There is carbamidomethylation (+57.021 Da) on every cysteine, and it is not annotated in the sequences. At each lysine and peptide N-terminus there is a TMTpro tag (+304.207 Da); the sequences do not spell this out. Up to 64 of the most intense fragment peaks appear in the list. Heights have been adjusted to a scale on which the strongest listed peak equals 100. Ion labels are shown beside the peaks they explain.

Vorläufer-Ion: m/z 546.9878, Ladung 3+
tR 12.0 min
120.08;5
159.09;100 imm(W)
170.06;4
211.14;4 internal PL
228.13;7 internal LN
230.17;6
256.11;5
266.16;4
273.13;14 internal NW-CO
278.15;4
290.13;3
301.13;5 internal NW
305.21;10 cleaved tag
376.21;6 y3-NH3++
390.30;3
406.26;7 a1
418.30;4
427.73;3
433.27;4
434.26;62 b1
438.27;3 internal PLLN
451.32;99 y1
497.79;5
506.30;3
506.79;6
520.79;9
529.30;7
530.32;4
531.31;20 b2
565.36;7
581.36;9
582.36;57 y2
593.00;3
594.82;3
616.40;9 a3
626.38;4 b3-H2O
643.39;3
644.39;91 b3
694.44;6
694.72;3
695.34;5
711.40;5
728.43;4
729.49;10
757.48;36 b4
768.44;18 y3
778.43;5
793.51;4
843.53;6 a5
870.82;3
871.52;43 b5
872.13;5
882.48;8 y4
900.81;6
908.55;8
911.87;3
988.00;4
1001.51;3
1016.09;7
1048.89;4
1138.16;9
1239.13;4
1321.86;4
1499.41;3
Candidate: EPLLNWMK
Est. probability: 0.99
Mods: only the fixed ones
Chemical formula: C64[13C]14H125N13[15N]4O18S
Error: -2.7 ppm
Explained intensity: 74%
Observed mass: 1637.942 Da
Peptide ends: one end was not made by the enzyme

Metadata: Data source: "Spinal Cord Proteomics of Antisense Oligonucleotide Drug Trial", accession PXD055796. The sample originates from Homo sapiens. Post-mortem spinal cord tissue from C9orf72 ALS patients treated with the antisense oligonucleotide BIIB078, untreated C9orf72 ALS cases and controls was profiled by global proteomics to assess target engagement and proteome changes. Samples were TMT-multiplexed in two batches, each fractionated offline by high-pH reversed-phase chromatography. Recorded for this sample: run type: fraction series; material: spinal cord tissue; extract: high-pH reversed-phase peptide fraction; fraction: 23. Cleavage enzyme: trypsin. How were the spectra acquired? On Orbitrap Astral, using HCD.